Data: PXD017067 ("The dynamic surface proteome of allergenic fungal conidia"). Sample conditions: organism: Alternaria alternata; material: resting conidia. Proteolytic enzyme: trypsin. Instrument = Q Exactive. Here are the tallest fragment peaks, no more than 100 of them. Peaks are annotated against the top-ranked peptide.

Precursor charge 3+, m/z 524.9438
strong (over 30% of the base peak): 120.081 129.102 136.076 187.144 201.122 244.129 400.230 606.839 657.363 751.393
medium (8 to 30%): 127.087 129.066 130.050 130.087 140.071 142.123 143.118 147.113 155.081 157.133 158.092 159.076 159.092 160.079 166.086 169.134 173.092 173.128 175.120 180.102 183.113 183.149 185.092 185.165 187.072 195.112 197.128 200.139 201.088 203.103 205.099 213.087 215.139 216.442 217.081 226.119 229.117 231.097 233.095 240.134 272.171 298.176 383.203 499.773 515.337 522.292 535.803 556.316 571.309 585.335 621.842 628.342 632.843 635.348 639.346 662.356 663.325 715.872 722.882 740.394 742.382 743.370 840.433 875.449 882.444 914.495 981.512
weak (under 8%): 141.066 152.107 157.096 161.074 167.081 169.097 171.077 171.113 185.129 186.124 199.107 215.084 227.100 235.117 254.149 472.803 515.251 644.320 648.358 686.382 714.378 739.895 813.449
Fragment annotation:
244.129: y3
400.230: y4
628.342: y6
743.370: y7
499.773: y9^2+
556.316: y10^2+
606.839: y11^2+
657.363: y12^2+
722.882: y13^2+
751.393: y14^2+
129.066: b2
742.382: b14^2+
226.119: y3-H2O
383.203: y4-NH3
882.444: y8-NH3
981.512: y9-NH3
648.358: y12-H2O^2+
First choice: AGMTTIVRDLDRPGA
Estimated probability: 99%
Modifications: none; Chemical formula: C65H113N21O22S; Monoisotopic mass: 1571.8090 Da; Precursor error: +0.4 ppm; Backbone bonds with an ion: 11 of 14; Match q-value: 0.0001; Observed mass: 1571.810 Da